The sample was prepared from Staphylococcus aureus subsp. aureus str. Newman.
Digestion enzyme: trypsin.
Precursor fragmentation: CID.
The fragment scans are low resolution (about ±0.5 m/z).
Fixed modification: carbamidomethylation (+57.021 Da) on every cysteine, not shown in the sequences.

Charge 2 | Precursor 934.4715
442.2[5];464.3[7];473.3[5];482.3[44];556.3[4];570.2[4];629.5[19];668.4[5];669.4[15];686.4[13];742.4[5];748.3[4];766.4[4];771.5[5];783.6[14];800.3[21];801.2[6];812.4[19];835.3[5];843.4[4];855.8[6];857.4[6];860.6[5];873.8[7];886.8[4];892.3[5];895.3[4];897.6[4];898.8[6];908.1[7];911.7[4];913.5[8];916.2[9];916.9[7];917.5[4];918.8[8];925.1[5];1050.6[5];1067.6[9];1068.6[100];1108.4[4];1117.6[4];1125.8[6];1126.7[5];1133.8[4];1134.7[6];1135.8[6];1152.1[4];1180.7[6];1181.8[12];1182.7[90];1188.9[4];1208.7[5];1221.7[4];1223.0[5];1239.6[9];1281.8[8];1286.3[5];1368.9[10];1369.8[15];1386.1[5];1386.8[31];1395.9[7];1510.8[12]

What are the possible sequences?
MILDNVNPNDLFPTEK(+8)
Estimated probability: 99%

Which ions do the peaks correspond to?
y4-H2O at 464.3 | b4 at 473.3 | y4 at 482.3 | b5-NH3 at 570.2 | y5 at 629.5 | b6-H2O at 668.4 | b6-NH3 at 669.4 | b6 at 686.4 | y6 at 742.4 | b7-NH3 at 783.6 | b7 at 800.3 | b7 M+1 at 801.2 | y14^2 at 812.4 | y7 at 857.4 | b8 at 897.6 | y9-H2O at 1050.6 | y9 at 1068.6 | y10 at 1182.7 | b11-H2O at 1221.7 | b11 at 1239.6 | y11 at 1281.8 | b12-H2O at 1368.9 | b12-NH3 at 1369.8 | b12 at 1386.8 | y12 at 1395.9 | y13 at 1510.8

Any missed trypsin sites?
None present.

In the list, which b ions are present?
b4, b6, b7, b8, b11 and b12.

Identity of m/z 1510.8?
Identity of m/z 1510.8: y13 - the last 13 residues (DNVNPNDLFPTEK), charge 1+.

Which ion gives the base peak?
At m/z 1068.6: y9, corresponding to the last 9 residues (PNDLFPTEK), charge 1+.